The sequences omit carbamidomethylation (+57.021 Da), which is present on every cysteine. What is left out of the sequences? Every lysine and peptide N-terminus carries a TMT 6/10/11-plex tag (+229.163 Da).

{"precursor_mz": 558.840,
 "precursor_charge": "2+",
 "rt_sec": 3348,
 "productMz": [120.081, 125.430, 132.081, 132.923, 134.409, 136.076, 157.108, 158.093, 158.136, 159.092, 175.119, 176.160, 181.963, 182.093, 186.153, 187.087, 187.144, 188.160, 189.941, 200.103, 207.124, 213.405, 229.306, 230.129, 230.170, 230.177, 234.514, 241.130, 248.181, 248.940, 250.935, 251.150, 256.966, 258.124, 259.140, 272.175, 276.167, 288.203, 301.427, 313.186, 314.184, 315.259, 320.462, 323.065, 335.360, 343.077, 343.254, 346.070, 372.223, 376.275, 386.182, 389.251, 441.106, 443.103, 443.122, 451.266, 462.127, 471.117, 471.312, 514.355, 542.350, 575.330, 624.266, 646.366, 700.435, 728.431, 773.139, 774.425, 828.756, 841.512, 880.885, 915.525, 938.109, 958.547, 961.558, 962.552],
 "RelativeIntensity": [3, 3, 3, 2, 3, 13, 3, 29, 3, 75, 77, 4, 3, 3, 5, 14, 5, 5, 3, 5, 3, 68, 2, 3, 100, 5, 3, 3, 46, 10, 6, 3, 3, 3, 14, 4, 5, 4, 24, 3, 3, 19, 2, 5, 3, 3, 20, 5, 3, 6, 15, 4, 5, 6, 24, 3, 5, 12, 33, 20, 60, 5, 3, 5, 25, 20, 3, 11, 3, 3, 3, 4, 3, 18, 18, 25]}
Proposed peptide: LQAWLTR (0.99)
Modifications: only the fixed ones
Formula: C49[13C]4H86N13[15N]O12
Monoisotopic mass: 1115.6654 Da
Intensity explained: 57%
Bond coverage: 6 of 6
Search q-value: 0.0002
Precursor neutral mass: 1115.665 Da
Order not fixed by the main ion series: none
Marked peaks: {"230.170": "tag ion", "175.119": "y1", "159.092": "Imm-W", "542.350": "b3", "471.312": "b2", "158.093": "y1-NH3", "700.435": "a4", "728.431": "b4", "514.355": "a3", "343.254": "b1", "315.259": "a1", "386.182": "int(QAW)", "259.140": "y2-NH3", "774.425": "y6", "575.330": "y4", "200.103": "int(QA)", "646.366": "y5", "276.167": "y2", "389.251": "y3", "157.108": "y1-H2O", "230.129": "int(AW-CO)", "258.124": "int(AW)", "841.512": "b5", "372.223": "y3-NH3"}

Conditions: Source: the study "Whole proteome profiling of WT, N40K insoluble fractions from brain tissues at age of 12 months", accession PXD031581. This one is from Mus musculus. Insoluble proteome of hippocampus from 12-month-old wild-type and N40K transgenic mice (splicing-related Alzheimer's disease model) was profiled to find protein changes in insoluble fractions. Samples were TMT-multiplexed and fractionated by basic pH reverse-phase chromatography before LC-MS/MS. Sample details: run type: fraction series; material: hippocampus; time: 12 months of age; extract: RIPA-insoluble fraction (8 M urea, 2% SDS); tmt mix: wild type and N40K transgenic; fraction: 36. Proteins were proteolysed with trypsin. Spectra were acquired by HCD fragmentation; the instrument was Q Exactive HF.